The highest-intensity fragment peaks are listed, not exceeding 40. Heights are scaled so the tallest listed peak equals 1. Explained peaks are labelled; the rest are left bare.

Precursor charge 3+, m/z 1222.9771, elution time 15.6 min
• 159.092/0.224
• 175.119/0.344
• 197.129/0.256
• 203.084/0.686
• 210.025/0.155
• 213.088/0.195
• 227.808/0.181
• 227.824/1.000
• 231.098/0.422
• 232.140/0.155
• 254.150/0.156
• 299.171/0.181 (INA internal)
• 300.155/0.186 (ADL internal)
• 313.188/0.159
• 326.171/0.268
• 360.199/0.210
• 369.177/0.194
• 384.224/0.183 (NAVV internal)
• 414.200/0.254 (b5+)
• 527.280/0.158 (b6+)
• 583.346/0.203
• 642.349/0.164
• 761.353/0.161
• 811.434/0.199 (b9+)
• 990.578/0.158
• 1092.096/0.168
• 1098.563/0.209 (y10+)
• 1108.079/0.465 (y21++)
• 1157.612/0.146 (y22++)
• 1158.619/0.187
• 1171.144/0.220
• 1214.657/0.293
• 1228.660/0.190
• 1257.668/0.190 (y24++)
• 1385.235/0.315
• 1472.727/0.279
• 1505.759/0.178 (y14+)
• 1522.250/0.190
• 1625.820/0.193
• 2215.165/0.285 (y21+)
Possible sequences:
1. GGADLINAVVQDSIVPVIETGIGNVHMFIDSSATVK (prob. 60%)

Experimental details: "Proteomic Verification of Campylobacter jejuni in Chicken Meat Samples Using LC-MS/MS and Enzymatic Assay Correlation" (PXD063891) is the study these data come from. Recorded for this sample: material: bacterial colonies isolated from retail chicken meat; medium: selective agar, microaerobic, 37 °C; extract: whole-cell lysate, in-gel trypsin digest. Cleavage enzyme: trypsin. Instrument = Orbitrap Exploris 240.